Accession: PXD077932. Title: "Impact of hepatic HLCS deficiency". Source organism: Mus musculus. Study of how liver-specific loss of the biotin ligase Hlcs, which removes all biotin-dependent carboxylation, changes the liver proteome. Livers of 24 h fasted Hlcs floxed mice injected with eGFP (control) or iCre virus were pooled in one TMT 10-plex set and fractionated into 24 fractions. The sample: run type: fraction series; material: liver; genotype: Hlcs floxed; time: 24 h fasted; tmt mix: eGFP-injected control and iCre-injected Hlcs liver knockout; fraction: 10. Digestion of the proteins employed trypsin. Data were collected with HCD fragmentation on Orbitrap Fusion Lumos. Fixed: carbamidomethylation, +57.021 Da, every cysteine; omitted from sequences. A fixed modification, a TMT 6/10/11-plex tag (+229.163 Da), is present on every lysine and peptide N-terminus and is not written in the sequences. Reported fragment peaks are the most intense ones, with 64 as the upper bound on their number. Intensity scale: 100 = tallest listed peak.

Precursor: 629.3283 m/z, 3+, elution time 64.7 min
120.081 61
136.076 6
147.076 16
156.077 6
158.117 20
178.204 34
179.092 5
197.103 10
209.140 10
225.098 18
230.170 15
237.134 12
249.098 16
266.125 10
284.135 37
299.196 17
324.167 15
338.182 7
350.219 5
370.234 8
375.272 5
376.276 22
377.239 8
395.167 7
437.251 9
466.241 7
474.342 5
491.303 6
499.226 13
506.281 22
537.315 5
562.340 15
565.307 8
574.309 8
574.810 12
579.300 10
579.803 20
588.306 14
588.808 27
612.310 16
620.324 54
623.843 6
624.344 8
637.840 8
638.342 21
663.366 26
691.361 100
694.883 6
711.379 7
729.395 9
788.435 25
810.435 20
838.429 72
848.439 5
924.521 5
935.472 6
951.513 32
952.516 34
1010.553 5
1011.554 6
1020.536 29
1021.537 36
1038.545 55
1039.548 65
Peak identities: b4 = 691.361, b5 = 838.429, b7 iso1 = 1039.548, immonium F = 120.081, b7 = 1038.545, b3 = 620.324, y2 = 284.135, b7-H2O iso1 = 1021.537, b6 iso1 = 952.516, b6 = 951.513, b7-H2O = 1020.536, a4 = 663.366, b2 = 506.281, a5 = 810.435, internal SH = 225.098, y5 = 612.310, y1 = 147.076, intact tag = 230.170, internal SHV = 324.167, b8++ = 588.306, y4 = 499.226, internal HV = 237.134, y2-H2O = 266.125, b8-H2O++ = 579.300, internal SH-CO = 197.103, internal HV-CO = 209.140, internal LSHV = 437.251, b1 = 377.239, b9++ = 637.840, y6 = 711.379, y3-NH3 = 395.167, internal LSH = 338.182, internal ISQH = 466.241, y8 = 935.472, internal HVI = 350.219, y7 = 848.439, a7 = 1010.553
Possible sequences: {"FENAFLSHVISQHQ": "firm"}
Modifications: only the fixed ones | Share of listed intensity explained: 73% | Protein: ATP synthase F(1) complex subunit alpha, mitochondrial (Atp5f1a, Q03265) | Residues: 507-520 | Protein's organism: Mus musculus | Precursor neutral mass: 1884.963 Da | Peptide ends: one end was not made by the enzyme